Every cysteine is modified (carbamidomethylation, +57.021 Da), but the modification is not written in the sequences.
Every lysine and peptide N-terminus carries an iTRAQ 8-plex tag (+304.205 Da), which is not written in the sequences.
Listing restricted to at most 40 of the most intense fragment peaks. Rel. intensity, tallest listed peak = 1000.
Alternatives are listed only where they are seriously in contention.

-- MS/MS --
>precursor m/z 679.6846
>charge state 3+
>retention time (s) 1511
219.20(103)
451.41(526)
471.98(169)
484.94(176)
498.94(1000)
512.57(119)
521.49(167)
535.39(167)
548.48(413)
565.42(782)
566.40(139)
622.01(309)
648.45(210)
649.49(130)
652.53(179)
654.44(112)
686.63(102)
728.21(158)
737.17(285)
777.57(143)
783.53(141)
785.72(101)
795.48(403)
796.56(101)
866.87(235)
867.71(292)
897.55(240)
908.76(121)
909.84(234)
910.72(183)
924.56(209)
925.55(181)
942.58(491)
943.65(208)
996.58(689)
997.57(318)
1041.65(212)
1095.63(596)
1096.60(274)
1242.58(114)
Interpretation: TETM(ox)NVVM(ox)ETNK, probability 0.99
Modified residues: oxidation on M4 and oxidation on M8
Formula: C70[13C]14H145N21[15N]2O30S2
Explained intensity: 79%
Backbone bonds with an ion: 9 of 11
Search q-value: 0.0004
From protein: Nucleoprotein TPR (Tpr, F1MA98)
Protein positions: 1266-1277
Fragment ions: 451.41 is y1; 471.98 is y5^2; 498.94 is b6^2; 512.57 is y6-H2O^2; 521.49 is y6^2; 535.39 is b2; 548.48 is b7^2; 565.42 is y2; 566.40 is y2 isotope; 622.01 is b8^2; 648.45 is y3-H2O; 686.63 is b9^2; 737.17 is b10^2; 777.57 is y4-H2O; 783.53 is b4; 795.48 is y4; 796.56 is y4 isotope; 897.55 is b5; 924.56 is y5-H2O; 942.58 is y5; 943.65 is y5 isotope; 996.58 is b6; 997.57 is b6 isotope; 1041.65 is y6; 1095.63 is b7; 1096.60 is b7 isotope; 1242.58 is b8

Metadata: The specimen is from Rattus rattus. The protease used was trypsin. Setup: LTQ Orbitrap Velos, CID. Fragment tolerance: 0.5 m/z.